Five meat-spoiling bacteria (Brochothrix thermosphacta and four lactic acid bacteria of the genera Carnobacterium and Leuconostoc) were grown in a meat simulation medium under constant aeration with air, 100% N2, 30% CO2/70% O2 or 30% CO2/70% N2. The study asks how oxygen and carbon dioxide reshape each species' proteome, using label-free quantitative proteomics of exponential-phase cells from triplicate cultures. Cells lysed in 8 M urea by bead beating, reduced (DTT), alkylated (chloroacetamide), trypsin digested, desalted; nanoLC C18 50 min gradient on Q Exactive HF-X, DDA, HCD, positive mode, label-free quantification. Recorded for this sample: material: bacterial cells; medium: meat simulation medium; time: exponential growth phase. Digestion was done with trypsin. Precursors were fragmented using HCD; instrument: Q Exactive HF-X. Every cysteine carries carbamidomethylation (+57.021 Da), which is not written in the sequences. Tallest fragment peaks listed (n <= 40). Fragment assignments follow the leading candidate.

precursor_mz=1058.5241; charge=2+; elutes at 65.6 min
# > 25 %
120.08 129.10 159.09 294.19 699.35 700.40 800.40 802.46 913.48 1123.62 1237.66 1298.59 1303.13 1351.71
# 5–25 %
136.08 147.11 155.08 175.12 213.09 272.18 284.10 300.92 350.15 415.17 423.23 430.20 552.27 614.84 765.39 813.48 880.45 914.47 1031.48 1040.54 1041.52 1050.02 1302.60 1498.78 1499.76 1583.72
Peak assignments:
mz,ion
1123.62,y9
800.40,y6
699.35,y5
913.48,y7
159.09,immonium W
1351.71,y11
294.19,y2
120.08,immonium F
129.10,y1-H2O
1237.66,y10
147.11,y1
552.27,y4
1050.02,p-NH3²⁺
136.08,immonium Y
155.08,int(GP)
284.10,b2-NH3
423.23,y3
1498.78,y12
Peptide: WNGPYFNNPILTFEEFK
Confidence: 0.99
Precursor error: +11.1 ppm
Share of listed intensity explained: 59%
Bonds covered: 11 of 16
Residues the ladder does not order: W1-Y5, P9-I10